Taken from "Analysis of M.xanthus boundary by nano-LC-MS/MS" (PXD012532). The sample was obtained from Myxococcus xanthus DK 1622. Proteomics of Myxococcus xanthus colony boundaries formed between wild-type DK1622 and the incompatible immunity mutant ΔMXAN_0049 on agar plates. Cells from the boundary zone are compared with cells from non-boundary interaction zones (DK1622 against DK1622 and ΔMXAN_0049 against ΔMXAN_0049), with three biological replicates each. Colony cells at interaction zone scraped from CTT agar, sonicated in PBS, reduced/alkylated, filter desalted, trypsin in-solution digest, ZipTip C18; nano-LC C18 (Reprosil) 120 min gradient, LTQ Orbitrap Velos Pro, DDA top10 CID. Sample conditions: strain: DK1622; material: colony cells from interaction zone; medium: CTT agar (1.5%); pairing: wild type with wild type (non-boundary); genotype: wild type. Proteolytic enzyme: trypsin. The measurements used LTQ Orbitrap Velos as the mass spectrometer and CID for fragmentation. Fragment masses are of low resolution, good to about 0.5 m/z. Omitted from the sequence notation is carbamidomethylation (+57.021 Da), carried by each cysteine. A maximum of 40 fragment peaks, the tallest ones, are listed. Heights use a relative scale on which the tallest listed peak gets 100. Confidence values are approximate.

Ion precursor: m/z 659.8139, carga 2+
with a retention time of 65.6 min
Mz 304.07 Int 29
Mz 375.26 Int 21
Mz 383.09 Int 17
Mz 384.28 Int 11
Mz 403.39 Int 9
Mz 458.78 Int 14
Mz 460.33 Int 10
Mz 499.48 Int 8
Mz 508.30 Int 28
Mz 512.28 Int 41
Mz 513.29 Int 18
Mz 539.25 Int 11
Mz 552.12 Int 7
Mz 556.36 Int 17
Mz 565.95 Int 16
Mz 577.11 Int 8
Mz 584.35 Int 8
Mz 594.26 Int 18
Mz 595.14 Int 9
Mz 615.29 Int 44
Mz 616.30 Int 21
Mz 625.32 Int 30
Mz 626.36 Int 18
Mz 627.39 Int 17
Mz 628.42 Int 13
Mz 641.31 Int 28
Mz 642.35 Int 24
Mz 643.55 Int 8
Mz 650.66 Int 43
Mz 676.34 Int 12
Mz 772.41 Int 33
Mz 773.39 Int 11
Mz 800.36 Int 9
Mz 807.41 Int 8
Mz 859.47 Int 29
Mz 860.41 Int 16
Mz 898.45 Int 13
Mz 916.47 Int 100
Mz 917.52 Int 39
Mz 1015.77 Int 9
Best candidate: MGDVGSFIEAHR
Assignment confidence: secure
PTMs: none
Elemental formula: C56H87N17O18S
Share of listed intensity explained: 67%
Bonds covered: 9 of 11
Protein: Acyl-CoA dehydrogenase (MXAN_4671, Q1D3D6)
Organism: Myxococcus xanthus
Peptide ends: one end was not made by the enzyme
Order taken from the database: A10-R12
Explained peaks:
y8	916.47
precursor-H2O++	650.66
y4	512.28
y8 13C	917.52
y6	772.41
y5	625.32
y7	859.47
b3	304.07
y9++	508.30
a4	375.26
y11++	594.26
y4 13C	513.29
y3	383.09
y10++	565.95
y7 13C	860.41
y8++	458.78
y8-H2O	898.45
b7-H2O	676.34
y6 13C	773.39
b5	460.33
b8	807.41
y9-H2O++	499.48